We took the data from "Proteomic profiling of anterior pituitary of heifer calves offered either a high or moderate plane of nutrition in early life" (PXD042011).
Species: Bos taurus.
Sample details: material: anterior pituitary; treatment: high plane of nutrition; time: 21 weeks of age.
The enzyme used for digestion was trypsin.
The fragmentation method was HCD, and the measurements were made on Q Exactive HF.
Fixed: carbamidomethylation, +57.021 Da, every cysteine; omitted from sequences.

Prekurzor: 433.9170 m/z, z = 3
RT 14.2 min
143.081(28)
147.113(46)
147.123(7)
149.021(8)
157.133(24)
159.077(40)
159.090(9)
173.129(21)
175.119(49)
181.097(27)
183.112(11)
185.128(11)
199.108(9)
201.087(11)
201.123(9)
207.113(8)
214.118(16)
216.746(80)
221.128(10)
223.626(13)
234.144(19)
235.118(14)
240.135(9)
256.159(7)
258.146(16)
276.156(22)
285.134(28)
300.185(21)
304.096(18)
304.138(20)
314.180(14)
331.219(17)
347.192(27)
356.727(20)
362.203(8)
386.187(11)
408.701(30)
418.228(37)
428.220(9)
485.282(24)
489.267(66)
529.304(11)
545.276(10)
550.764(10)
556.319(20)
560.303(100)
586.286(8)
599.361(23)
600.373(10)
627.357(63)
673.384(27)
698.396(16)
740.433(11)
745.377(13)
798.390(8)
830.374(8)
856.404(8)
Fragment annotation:
mz,ion
147.113,y1
276.156,y2
347.192,y3
418.228,y4
489.267,y5
560.303,y6
673.384,y7
485.282,b4
556.319,b5
627.357,b6
314.180,b6++
740.433,b7
258.146,y2-H2O
234.144,b4-H2O++
599.361,a6
143.081,internal AA
157.133,internal AL-CO
185.128,internal AL
201.087,internal AE
214.118,internal AAA
Candidates:
1. RKAEAALAAAAEK - 0.99
Modified residues: none
Calculated monoisotopic mass: 1298.7306 Da
Error: -1.1 ppm
Bonds covered: 9 of 12
Protein: Selenoprotein H (SELENOH, A0AAA9TXF1)
Organism: Bos taurus
Residues the ladder does not order: R1-E4